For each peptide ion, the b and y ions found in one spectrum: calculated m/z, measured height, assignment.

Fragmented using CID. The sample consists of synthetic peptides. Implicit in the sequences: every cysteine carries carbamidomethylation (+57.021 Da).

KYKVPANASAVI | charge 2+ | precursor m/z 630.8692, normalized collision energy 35
231.170 -- 4 <y2>,
292.166 -- 4 <b2>,
302.207 -- 1 <y3>,
344.213 -- 1 <b6++>,
389.239 -- 1 <y4>,
401.235 -- 1 <b7++>,
420.261 -- 5 <b3>,
436.753 -- 2 <b8++>,
460.277 -- 1 <y5>,
480.269 -- 4 <b9++>,
485.290 -- 1 <y10++>,
515.788 -- 48 <b10++>,
519.329 -- 55 <b4>,
565.322 -- 100 <b11++>,
574.320 -- 2 <y6>,
616.382 -- 1 <b5>,
645.357 -- 1 <y7>,
687.419 -- 3 <b6>,
742.409 -- 33 <y8>,
801.462 -- 5 <b7>,
841.478 -- 6 <y9>,
872.499 -- 6 <b8>,
959.531 -- 4 <b9>,
969.573 -- 3 <y10>,
1030.568 -- 17 <b10>,
1129.636 -- 3 <b11>,
1132.636 -- 9 <y11>

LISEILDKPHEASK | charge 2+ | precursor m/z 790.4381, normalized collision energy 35
227.175 -- 2 <b2>,
234.145 -- 2 <y2>,
305.182 -- 9 <y3>,
314.207 -- 3 <b3>,
434.225 -- 11 <y4>,
443.250 -- 39 <b4>,
456.233 -- 1 <y8++>,
505.300 -- 1 <b9++>,
512.775 -- 3 <y9++>,
556.334 -- 30 <b5>,
569.317 -- 12 <y10++>,
571.283 -- 18 <y5>,
573.830 -- 3 <b10++>,
633.838 -- 9 <y11++>,
638.351 -- 11 <b11++>,
668.336 -- 100 <y6>,
669.418 -- 26 <b6>,
673.869 -- 21 <b12++>,
677.354 -- 84 <y12++>,
717.385 -- 29 <b13++>,
733.896 -- 10 <y13++>,
784.445 -- 1 <b7>,
796.431 -- 34 <y7>,
911.458 -- 71 <y8>,
912.540 -- 21 <b8>,
1009.593 -- 2 <b9>,
1024.542 -- 83 <y9>,
1137.626 -- 25 <y10>,
1146.652 -- 12 <b10>,
1266.669 -- 4 <y11>,
1275.694 -- 21 <b11>,
1346.731 -- 15 <b12>,
1353.701 -- 20 <y12>

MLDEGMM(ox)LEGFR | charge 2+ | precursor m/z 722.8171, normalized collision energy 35
245.132 -- 16 <b2>,
322.187 -- 7 <y2>,
360.159 -- 21 <b3>,
379.209 -- 63 <y3>,
450.209 -- 2 <y7++>,
478.720 -- 4 <y8++>,
489.201 -- 20 <b4>,
508.251 -- 47 <y4>,
543.241 -- 5 <y9++>,
546.223 -- 11 <b5>,
600.755 -- 57 <y10++>,
621.336 -- 46 <y5>,
657.297 -- 25 <y11++>,
677.263 -- 27 <b6>,
768.371 -- 56 <y6>,
824.299 -- 21 <b7>,
899.411 -- 31 <y7>,
937.383 -- 25 <b8>,
956.433 -- 100 <y8>,
1066.425 -- 50 <b9>,
1085.475 -- 40 <y9>,
1123.447 -- 11 <b10>,
1200.502 -- 88 <y10>,
1270.515 -- 15 <b11>,
1313.586 -- 4 <y11>

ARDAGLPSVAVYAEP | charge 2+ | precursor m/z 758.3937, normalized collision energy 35
228.146 -- 1 <b2>,
245.113 -- 1 <y2>,
316.150 -- 1 <y3>,
341.188 -- 1 <b7++>,
343.172 -- 1 <b3>,
414.210 -- 1 <b4>,
471.231 -- 1 <b5>,
479.214 -- 4 <y4>,
519.291 -- 1 <b11++>,
578.282 -- 2 <y5>,
584.315 -- 14 <b6>,
600.822 -- 4 <b12++>,
636.341 -- 9 <b13++>,
649.319 -- 3 <y6>,
681.368 -- 2 <b7>,
700.862 -- 100 <b14++>,
768.400 -- 1 <b8>,
835.420 -- 1 <y8>,
867.468 -- 6 <b9>,
932.472 -- 7 <y9>,
938.505 -- 3 <b10>,
1037.574 -- 9 <b11>,
1045.556 -- 1 <y10>,
1102.578 -- 1 <y11>,
1173.615 -- 1 <y12>,
1200.637 -- 4 <b12>,
1271.674 -- 7 <b13>,
1288.642 -- 1 <y13>,
1400.717 -- 6 <b14>

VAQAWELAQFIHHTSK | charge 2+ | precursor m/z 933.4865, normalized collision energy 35
299.171 -- 7 <b3>,
335.193 -- 10 <y3>,
370.208 -- 6 <b4>,
472.251 -- 32 <y4>,
499.264 -- 4 <y8++>,
556.288 -- 7 <b5>,
591.325 -- 15 <y10++>,
609.310 -- 53 <y5>,
685.330 -- 15 <b6>,
722.394 -- 24 <y6>,
748.886 -- 9 <y12++>,
766.394 -- 7 <b13++>,
784.404 -- 11 <y13++>,
798.414 -- 20 <b7>,
816.918 -- 34 <b14++>,
848.434 -- 21 <y14++>,
860.434 -- 29 <b15++>,
869.452 -- 100 <b8>,
869.463 -- 100 <y7>,
883.952 -- 16 <y15++>,
997.510 -- 43 <b9>,
997.521 -- 43 <y8>,
1068.558 -- 63 <y9>,
1144.579 -- 26 <b10>,
1181.643 -- 47 <y10>,
1257.663 -- 15 <b11>,
1310.685 -- 37 <y11>,
1394.722 -- 35 <b12>,
1496.765 -- 18 <y12>,
1531.781 -- 18 <b13>,
1567.802 -- 7 <y13>,
1632.828 -- 4 <b14>,
1695.860 -- 1 <y14>,
1719.860 -- 1 <b15>

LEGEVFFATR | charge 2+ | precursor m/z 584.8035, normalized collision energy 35
175.119 -- 2 <y1>,
243.134 -- 31 <b2>,
276.167 -- 8 <y2>,
300.155 -- 5 <b3>,
347.204 -- 14 <y3>,
370.708 -- 1 <y6++>,
429.198 -- 18 <b4>,
435.229 -- 1 <y7++>,
463.740 -- 2 <y8++>,
494.272 -- 27 <y4>,
528.261 -- 26 <y9++>,
528.266 -- 26 <b5>,
641.341 -- 69 <y5>,
675.335 -- 12 <b6>,
740.409 -- 43 <y6>,
822.403 -- 8 <b7>,
869.452 -- 4 <y7>,
893.440 -- 7 <b8>,
926.473 -- 100 <y8>,
994.488 -- 2 <b9>,
1055.516 -- 4 <y9>

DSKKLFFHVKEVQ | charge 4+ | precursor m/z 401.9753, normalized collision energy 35
147.076 -- 10 <y1>,
166.084 -- 1 <b3++>,
191.452 -- 1 <b5+++>,
203.066 -- 2 <b2>,
230.132 -- 1 <b4++>,
240.474 -- 1 <b6+++>,
246.145 -- 1 <y2>,
247.141 -- 1 <y6+++>,
252.145 -- 1 <y4++>,
286.674 -- 2 <b5++>,
296.164 -- 1 <y7+++>,
301.679 -- 8 <y5++>,
331.161 -- 2 <b3>,
335.184 -- 13 <b8+++>,
345.187 -- 1 <y8+++>,
360.208 -- 2 <b6++>,
370.208 -- 8 <y6++>,
375.187 -- 7 <y3>,
382.882 -- 16 <y9+++>,
410.905 -- 3 <b10+++>,
425.580 -- 2 <y10+++>,
443.743 -- 8 <y7++>,
453.919 -- 12 <b11+++>,
459.256 -- 7 <b4>,
468.278 -- 14 <y11+++>,
486.942 -- 100 <b12+++>,
497.289 -- 7 <y12+++>,
502.272 -- 39 <b8++>,
503.282 -- 20 <y4>,
517.277 -- 13 <y8++>,
551.806 -- 10 <b9++>,
572.340 -- 1 <b5>,
573.819 -- 5 <y9++>,
602.351 -- 5 <y5>,
615.853 -- 6 <b10++>,
637.866 -- 2 <y10++>,
680.375 -- 6 <b11++>,
701.914 -- 1 <y11++>,
719.409 -- 1 <b6>,
729.909 -- 1 <b12++>,
739.410 -- 1 <y6>,
866.477 -- 1 <b7>,
886.478 -- 1 <y7>,
1003.536 -- 1 <b8>,
1102.604 -- 1 <b9>

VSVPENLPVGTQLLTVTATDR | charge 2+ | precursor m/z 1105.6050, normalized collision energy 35
383.229 -- 1 <b4>,
391.194 -- 2 <y3>,
462.231 -- 3 <y4>,
512.271 -- 1 <b5>,
559.314 -- 1 <y10++>,
563.278 -- 14 <y5>,
626.314 -- 1 <b6>,
638.349 -- 1 <y12++>,
662.347 -- 6 <y6>,
736.409 -- 2 <y14++>,
739.398 -- 7 <b7>,
763.394 -- 15 <y7>,
792.951 -- 2 <y15++>,
836.451 -- 1 <b8>,
849.973 -- 1 <y16++>,
876.479 -- 7 <y8>,
935.520 -- 2 <b9>,
989.563 -- 5 <y9>,
992.541 -- 1 <b10>,
1056.071 -- 1 <y20++>,
1093.589 -- 1 <b11>,
1117.621 -- 4 <y10>,
1218.669 -- 4 <y11>,
1221.647 -- 1 <b12>,
1275.690 -- 17 <y12>,
1334.731 -- 2 <b13>,
1374.759 -- 2 <y13>,
1447.816 -- 3 <b14>,
1471.812 -- 100 <y14>,
1548.863 -- 1 <b15>,
1584.896 -- 6 <y15>,
1647.932 -- 3 <b16>,
1698.938 -- 3 <y16>,
1748.979 -- 1 <b17>,
1820.016 -- 1 <b18>,
1827.981 -- 1 <y17>,
1921.064 -- 1 <b19>,
1925.034 -- 2 <y18>

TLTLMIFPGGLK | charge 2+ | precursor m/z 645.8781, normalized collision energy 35
215.139 -- 8 <b2>,
260.197 -- 1 <y2>,
316.187 -- 10 <b3>,
317.218 -- 1 <y3>,
366.226 -- 1 <y7++>,
374.240 -- 1 <y4>,
429.271 -- 11 <b4>,
431.746 -- 2 <y8++>,
471.293 -- 51 <y5>,
488.288 -- 1 <y9++>,
538.812 -- 20 <y10++>,
560.311 -- 27 <b5>,
595.354 -- 1 <y11++>,
618.361 -- 100 <y6>,
673.395 -- 34 <b6>,
731.445 -- 79 <y7>,
820.464 -- 20 <b7>,
862.486 -- 62 <y8>,
917.516 -- 2 <b8>,
974.538 -- 2 <b9>,
975.570 -- 24 <y9>,
1031.559 -- 2 <b10>,
1076.617 -- 41 <y10>,
1144.643 -- 5 <b11>,
1189.701 -- 1 <y11>

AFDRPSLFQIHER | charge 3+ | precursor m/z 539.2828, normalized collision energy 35
175.119 -- 10 <y1>,
219.113 -- 4 <b2>,
221.114 -- 13 <y3++>,
245.624 -- 1 <b4++>,
277.656 -- 12 <y4++>,
294.150 -- 1 <b5++>,
304.162 -- 18 <y2>,
334.140 -- 4 <b3>,
337.666 -- 1 <b6++>,
341.685 -- 5 <y5++>,
394.208 -- 14 <b7++>,
415.219 -- 26 <y6++>,
441.220 -- 100 <y3>,
467.743 -- 28 <b8++>,
471.761 -- 4 <y7++>,
490.241 -- 12 <b4>,
515.277 -- 3 <y8++>,
531.772 -- 26 <b9++>,
554.305 -- 95 <y4>,
563.804 -- 12 <y9++>,
587.294 -- 1 <b5>,
588.314 -- 12 <b10++>,
641.854 -- 19 <y10++>,
656.844 -- 13 <b11++>,
674.326 -- 11 <b6>,
682.363 -- 60 <y5>,
699.368 -- 88 <y11++>,
721.365 -- 20 <b12++>,
772.902 -- 28 <y12++>,
787.410 -- 72 <b7>,
829.432 -- 14 <y6>,
934.478 -- 25 <b8>,
942.516 -- 1 <y7>,
1029.548 -- 1 <y8>,
1062.537 -- 22 <b9>,
1126.600 -- 1 <y9>,
1175.621 -- 9 <b10>

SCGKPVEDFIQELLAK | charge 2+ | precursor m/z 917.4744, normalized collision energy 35
305.091 -- 3 <b3>,
331.234 -- 2 <y3>,
433.186 -- 5 <b4>,
437.192 -- 1 <b8++>,
444.318 -- 3 <y4>,
481.289 -- 1 <y8++>,
510.726 -- 1 <b9++>,
530.239 -- 1 <b5>,
567.268 -- 1 <b10++>,
573.361 -- 2 <y5>,
603.324 -- 1 <y10++>,
629.308 -- 4 <b6>,
631.298 -- 1 <b11++>,
695.819 -- 4 <b12++>,
701.385 -- 10 <y12++>,
701.419 -- 10 <y6>,
752.361 -- 2 <b13++>,
758.350 -- 4 <b7>,
765.432 -- 4 <y13++>,
793.943 -- 10 <y14++>,
808.903 -- 1 <b14++>,
814.503 -- 3 <y7>,
844.422 -- 1 <b15++>,
873.377 -- 10 <b8>,
961.572 -- 10 <y8>,
1020.445 -- 2 <b9>,
1076.599 -- 9 <y9>,
1133.530 -- 5 <b10>,
1205.641 -- 10 <y10>,
1261.588 -- 2 <b11>,
1304.710 -- 3 <y11>,
1390.631 -- 3 <b12>,
1401.762 -- 100 <y12>,
1503.715 -- 4 <b13>,
1529.857 -- 1 <y13>,
1586.879 -- 2 <y14>,
1616.799 -- 5 <b14>,
1687.836 -- 2 <b15>

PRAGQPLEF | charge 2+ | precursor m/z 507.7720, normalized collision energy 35
166.086 -- 5 <y1>,
191.614 -- 1 <b4++>,
254.161 -- 3 <b2>,
255.643 -- 1 <b5++>,
295.129 -- 8 <y2>,
304.169 -- 9 <b6++>,
325.198 -- 1 <b3>,
360.711 -- 15 <b7++>,
382.220 -- 3 <b4>,
408.213 -- 1 <y3>,
425.233 -- 100 <b8++>,
459.246 -- 1 <y8++>,
510.278 -- 1 <b5>,
607.331 -- 1 <b6>,
633.324 -- 1 <y5>,
690.346 -- 1 <y6>,
720.415 -- 30 <b7>,
761.383 -- 1 <y7>,
849.458 -- 11 <b8>,
917.484 -- 1 <y8>

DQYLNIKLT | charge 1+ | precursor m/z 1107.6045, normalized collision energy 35
361.245 -- 2 <y3>,
407.156 -- 7 <b3>,
474.329 -- 2 <y4>,
520.240 -- 6 <b4>,
588.372 -- 5 <y5>,
634.283 -- 9 <b5>,
701.456 -- 3 <y6>,
747.367 -- 52 <b6>,
864.519 -- 4 <y7>,
875.462 -- 5 <b7>,
988.546 -- 100 <b8>,
992.578 -- 15 <y8>